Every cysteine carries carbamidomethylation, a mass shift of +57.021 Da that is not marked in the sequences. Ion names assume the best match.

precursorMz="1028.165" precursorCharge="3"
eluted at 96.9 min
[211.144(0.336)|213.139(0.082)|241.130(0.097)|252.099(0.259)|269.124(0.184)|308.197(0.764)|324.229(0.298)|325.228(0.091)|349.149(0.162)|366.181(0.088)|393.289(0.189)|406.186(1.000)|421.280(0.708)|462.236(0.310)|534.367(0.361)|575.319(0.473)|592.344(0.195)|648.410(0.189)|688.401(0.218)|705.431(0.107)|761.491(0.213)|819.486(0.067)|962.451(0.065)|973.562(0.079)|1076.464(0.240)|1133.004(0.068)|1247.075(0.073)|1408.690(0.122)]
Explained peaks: 406.186 y3 +ACR, 269.124 b3 +GNP, 366.181 b4 +P, 592.344 b6 +LL, 705.431 b7 +I, 252.099 b3-NH3, 349.149 b4-NH3, 462.236 b5-NH3, 575.319 b6-NH3, 688.401 b7-NH3, 241.130 a3, 211.144 int PL, 308.197 int PPL, 324.229 int PLL, 421.280 int PPLL, 534.367 int PPLLI, 648.410 int PPLLIN
Proposed peptide: GNPPLLINLPDACPFADRCPIVMDACR
Match confidence: 60%
Other possibilities: another sequence or form - 40%
Measured neutral mass: 3081.473 Da

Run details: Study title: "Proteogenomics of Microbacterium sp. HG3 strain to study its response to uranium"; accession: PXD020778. The sample was obtained from Microbacterium sp. Digestion of the proteins employed trypsin. MS used: Q Exactive HF.